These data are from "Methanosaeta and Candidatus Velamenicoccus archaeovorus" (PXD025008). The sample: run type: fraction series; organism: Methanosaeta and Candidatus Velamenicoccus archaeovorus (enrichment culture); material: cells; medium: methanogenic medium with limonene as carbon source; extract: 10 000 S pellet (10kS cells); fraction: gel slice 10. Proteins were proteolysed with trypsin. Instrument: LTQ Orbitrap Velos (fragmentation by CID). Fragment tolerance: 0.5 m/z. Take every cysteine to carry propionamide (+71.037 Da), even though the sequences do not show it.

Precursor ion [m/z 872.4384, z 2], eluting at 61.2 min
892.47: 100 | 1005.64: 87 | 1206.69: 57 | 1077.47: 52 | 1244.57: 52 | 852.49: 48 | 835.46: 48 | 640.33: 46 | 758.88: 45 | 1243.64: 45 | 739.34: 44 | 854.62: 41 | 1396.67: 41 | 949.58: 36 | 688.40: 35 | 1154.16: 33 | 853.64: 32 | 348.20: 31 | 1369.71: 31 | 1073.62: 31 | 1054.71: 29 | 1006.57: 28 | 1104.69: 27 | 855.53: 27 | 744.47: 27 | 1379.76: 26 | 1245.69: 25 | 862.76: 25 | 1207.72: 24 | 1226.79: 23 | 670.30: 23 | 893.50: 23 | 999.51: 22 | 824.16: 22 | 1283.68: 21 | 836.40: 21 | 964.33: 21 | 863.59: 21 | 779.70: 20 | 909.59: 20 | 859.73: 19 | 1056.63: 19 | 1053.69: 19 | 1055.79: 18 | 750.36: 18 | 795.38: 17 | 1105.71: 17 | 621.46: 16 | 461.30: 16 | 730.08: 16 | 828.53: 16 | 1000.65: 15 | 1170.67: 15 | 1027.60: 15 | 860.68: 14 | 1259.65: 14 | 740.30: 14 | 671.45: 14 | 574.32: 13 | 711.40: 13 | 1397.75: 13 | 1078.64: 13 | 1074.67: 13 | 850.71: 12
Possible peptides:
* (-17.03)-QDLYHVIGPAETVYR (prob. 99%)
Modifications: cyclisation to pyroglutamate on the N-terminus
Chemical formula: C80H118N20O24
Precursor mass error: -0.3 ppm
Matched intensity: 40%
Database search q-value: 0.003
Precursor neutral mass: 1742.862 Da
Residues whose order the peaks leave open: Q1-Y4, P9-A10, T12-R15
What each peak is: 621.46 (y11 2+) | 640.33 (b5) | 711.40 (a6) | 739.34 (b6) | 740.30 (b6 iso1) | 835.46 (y7) | 836.40 (y7 iso1) | 852.49 (b7) | 853.64 (b7 iso1) | 892.47 (y8) | 893.50 (y8 iso1) | 909.59 (b8) | 1005.64 (y9) | 1077.47 (b10) | 1078.64 (b10 iso1) | 1104.69 (y10) | 1105.71 (y10 iso1) | 1206.69 (b11) | 1207.72 (b11 iso1)